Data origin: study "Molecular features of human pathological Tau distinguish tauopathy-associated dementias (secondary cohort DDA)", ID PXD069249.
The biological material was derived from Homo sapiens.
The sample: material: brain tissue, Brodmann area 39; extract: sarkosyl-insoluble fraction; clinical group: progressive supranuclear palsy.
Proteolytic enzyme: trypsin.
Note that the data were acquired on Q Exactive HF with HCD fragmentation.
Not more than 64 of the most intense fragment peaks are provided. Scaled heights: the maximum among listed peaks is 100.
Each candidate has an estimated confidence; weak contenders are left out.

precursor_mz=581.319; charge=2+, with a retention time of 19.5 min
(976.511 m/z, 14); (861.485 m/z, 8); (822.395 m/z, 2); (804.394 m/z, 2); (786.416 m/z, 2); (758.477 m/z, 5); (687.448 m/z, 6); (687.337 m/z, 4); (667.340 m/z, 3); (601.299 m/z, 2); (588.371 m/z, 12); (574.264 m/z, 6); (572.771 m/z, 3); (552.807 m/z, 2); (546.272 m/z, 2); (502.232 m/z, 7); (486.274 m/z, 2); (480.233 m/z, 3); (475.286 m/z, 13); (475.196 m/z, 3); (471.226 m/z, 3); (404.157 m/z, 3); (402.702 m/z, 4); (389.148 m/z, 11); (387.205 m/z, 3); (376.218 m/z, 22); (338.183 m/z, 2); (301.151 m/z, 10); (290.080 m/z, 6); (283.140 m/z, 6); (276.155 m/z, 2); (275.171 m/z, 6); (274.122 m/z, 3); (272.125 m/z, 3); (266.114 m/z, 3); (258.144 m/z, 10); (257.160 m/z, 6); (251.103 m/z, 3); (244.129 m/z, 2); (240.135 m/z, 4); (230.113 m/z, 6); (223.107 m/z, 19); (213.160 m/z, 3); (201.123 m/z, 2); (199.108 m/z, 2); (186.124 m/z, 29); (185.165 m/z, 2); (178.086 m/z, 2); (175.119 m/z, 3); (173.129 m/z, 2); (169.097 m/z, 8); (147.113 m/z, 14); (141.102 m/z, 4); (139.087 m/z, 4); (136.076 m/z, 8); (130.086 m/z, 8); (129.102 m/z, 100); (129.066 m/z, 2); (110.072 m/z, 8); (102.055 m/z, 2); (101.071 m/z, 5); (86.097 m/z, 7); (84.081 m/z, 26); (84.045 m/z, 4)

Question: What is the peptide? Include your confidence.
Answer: GKDCAVIVTQK, very high, 99%

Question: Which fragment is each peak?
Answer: 147.11 = y(1), 275.17 = y(2), 376.22 = y(3), 475.29 = y(4), 588.37 = y(5), 758.48 = y(7), 861.49 = y(8), 976.51 = y(9), 552.81 = y(10)^2, 186.12 = b(2), 301.15 = b(3), 404.16 = b(4), 475.20 = b(5), 574.26 = b(6), 786.42 = b(8), 129.10 = y(1)-18, 130.09 = y(1)-17, 257.16 = y(2)-18, 258.14 = y(2)-17, 169.10 = b(2)-17, 283.14 = b(3)-18, 546.27 = a(6), 173.13 = internal VT-28, 185.17 = internal VI-28, 201.12 = internal VT, 213.16 = internal VI, 230.11 = internal TQ, 244.13 = internal KD, 274.12 = internal CAV, 290.08 = internal DCA, 387.21 = internal CAVI, 389.15 = internal DCAV, 84.05 = immonium Q-17, 84.08 = immonium K-17, 86.10 = immonium L/I, 101.07 = immonium Q

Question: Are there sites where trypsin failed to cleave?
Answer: Missed cleavages: 1; C-terminal to K2.

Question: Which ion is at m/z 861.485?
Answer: The annotation at m/z 861.485 is y(8), which stands for the last 8 residues (CAVIVTQK), charge 1+.